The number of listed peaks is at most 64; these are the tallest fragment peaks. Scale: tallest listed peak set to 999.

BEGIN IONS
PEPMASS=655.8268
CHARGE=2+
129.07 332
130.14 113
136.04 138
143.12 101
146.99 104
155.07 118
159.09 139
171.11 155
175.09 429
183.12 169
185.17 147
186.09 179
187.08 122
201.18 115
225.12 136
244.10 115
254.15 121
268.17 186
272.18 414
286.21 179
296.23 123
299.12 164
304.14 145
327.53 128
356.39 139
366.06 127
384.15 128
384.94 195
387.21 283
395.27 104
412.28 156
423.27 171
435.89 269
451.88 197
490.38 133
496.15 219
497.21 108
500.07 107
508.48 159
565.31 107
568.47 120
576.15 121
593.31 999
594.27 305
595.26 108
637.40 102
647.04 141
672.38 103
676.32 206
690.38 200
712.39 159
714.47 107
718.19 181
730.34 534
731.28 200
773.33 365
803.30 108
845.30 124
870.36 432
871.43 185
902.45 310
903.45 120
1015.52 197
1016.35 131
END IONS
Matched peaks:
175.09  y1 +R
496.15  y4 +SSF
593.31  y5 +P
730.34  y6 +H
845.30  y7 +D
423.27  y7^2
902.45  y8 +G
1015.52  y9 +L
508.48  y9^2
183.12  b2 +(-17.03)-QA
296.23  b3 +I
304.14  y2-H2O
712.39  y6-H2O
155.07  a2
268.17  a3
690.38  a7
451.88  y8^2 or b9^2
647.04  precursor-H2O^2
594.27  y5 13C
731.28  y6 13C
903.45  y8 13C
1016.35  y9 13C
Best hit: (-17.03)-QAILGDHPSSFR - 0.99
PTMs: ammonia loss on the N-terminus
Elemental formula: C58H87N17O18
Monoisotopic mass: 1309.6415 Da
Share of listed intensity explained: 44%
Cleavages seen: 8 of 11
Protein: Heterogeneous nuclear ribonucleoprotein L-like (Hnrnpll, Q921F4)
Precursor neutral mass: 1309.639 Da
Stretches of unproven order: Q1-A2, S9-F11

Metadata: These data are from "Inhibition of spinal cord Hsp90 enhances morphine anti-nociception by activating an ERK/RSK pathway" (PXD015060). The sample originates from Mus musculus. Which instrument? Orbitrap Fusion Lumos. Fragments were measured at unit resolution, so match them within 0.5 m/z.